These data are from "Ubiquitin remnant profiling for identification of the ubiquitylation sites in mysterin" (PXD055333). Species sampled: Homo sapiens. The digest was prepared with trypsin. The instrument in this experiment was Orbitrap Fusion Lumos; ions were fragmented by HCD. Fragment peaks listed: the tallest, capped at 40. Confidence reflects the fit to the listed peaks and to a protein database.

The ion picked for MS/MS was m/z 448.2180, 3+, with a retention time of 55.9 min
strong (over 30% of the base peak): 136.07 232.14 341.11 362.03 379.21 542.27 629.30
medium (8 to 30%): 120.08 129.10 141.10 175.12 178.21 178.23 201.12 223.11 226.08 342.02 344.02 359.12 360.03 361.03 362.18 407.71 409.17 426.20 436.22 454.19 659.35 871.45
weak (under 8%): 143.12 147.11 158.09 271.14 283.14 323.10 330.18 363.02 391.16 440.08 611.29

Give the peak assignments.
120.08 -> imm. F, 136.07 -> imm. Y, 158.09 -> y1-NH3, 175.12 -> y1, 226.08 -> b2-H2O, 232.14 -> y2, 330.18 -> internal-K[GG]S, 341.11 -> b3-H2O, 359.12 -> b3, 362.18 -> y3-NH3, 379.21 -> y3, 436.22 -> y6++, 454.19 -> b4-H2O, 542.27 -> y4, 611.29 -> y5-H2O, 629.30 -> y5, 871.45 -> y6

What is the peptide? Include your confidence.
ENDIK[GG]SYFGR
Est. probability: 99%

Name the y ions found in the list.
y1, y2, y3, y4, y5 and y6.